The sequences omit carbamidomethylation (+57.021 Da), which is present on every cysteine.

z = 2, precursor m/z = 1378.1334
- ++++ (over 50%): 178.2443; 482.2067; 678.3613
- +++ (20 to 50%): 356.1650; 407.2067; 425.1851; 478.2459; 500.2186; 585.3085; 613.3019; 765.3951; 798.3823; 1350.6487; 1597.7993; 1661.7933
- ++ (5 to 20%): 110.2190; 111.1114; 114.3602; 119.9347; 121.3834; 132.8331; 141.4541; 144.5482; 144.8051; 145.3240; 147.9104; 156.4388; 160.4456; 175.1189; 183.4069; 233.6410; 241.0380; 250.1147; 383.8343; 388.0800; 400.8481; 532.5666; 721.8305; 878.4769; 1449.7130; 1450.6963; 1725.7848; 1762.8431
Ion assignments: 175.1189 [y1+ +R] | 407.2067 [y3+ +TM] | 478.2459 [y4+ +A] | 678.3613 [y6+ +SI] | 765.3951 [y7+ +S] | 878.4769 [y8+ +L] | 1725.7848 [y15+] | 356.1650 [b3+ +[Gln->pyro-Glu]-QML] | 500.2186 [b5+ +SG] | 613.3019 [b6+ +I] | 798.3823 [b8+ +QG] | 1350.6487 [y12-CH4SO+] | 1449.7130 [y13-CH4SO+] | 1661.7933 [y15-CH4SO+] | 1762.8431 [y16-CH4SO+] | 425.1851 [b4-H2O+] | 482.2067 [b5-H2O+] | 585.3085 [a6+]
Putative IDs:
- [Gln->pyro-Glu]-QMLSGIQGMTPDVQNM[Oxidation]M[Oxidation]LSSIATMR: low, 40%
- [Gln->pyro-Glu]-QMLSGIQGMTPDVQNM[Oxidation]M[Oxidation]LSSLATMR: low, 40%

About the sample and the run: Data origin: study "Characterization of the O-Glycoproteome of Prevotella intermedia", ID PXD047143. Species: Prevotella intermedia ATCC 25611 = DSM 20706. Sample conditions: strain: ATCC 25611. Digestion was done with trypsin. Analysis was carried out on Orbitrap Fusion Lumos.